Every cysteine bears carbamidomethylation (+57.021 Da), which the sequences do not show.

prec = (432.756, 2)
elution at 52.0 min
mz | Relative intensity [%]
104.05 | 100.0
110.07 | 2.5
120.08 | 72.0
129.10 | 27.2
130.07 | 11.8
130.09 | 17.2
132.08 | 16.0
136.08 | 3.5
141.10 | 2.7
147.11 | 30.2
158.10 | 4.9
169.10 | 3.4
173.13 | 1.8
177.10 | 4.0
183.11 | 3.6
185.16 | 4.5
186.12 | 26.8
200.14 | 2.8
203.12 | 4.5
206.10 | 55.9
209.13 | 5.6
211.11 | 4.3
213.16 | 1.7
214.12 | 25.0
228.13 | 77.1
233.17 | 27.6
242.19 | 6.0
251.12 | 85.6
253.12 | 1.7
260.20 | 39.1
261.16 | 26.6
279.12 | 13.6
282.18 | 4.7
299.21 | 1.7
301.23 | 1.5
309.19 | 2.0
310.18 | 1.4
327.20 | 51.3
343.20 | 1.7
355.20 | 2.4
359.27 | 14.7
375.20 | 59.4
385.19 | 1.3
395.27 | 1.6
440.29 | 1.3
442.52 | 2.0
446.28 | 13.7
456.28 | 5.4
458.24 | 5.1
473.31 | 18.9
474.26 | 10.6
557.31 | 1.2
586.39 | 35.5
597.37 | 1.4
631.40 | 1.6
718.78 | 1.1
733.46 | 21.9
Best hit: MFINVLK, 99%
Theoretical neutral mass: 863.4939 Da; Matched intensity: 81%; Cleavages seen: 6 of 6; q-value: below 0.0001; Observed mass: 863.497 Da; Residues whose order the peaks leave open: none
Assignments: 104.05 is imm. M | 251.12 is a2 | 228.13 is internal IN | 120.08 is imm. F | 375.20 is internal FIN | 327.20 is internal INV | 260.20 is y2 | 586.39 is y5 | 147.11 is y1 | 233.17 is internal FI-28 | 129.10 is y1-18 | 186.12 is internal NV-28 | 261.16 is internal FI | 214.12 is internal NV | 733.46 is y6 | 473.31 is y4 | 130.09 is y1-17 | 359.27 is y3 | 279.12 is b2 | 242.19 is y2-18 | 456.28 is y4-17 | 185.16 is internal VL-28 | 200.14 is internal IN-28 | 213.16 is internal VL | 440.29 is internal INVL

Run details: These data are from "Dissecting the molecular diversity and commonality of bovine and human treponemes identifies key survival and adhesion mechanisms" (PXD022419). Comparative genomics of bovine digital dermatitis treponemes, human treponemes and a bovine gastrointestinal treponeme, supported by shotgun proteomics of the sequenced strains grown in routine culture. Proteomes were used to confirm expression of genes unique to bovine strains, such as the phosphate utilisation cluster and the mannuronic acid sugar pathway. The sample: material: cell pellet. Proteins were proteolysed with trypsin. Acquisition instrument: Q Exactive.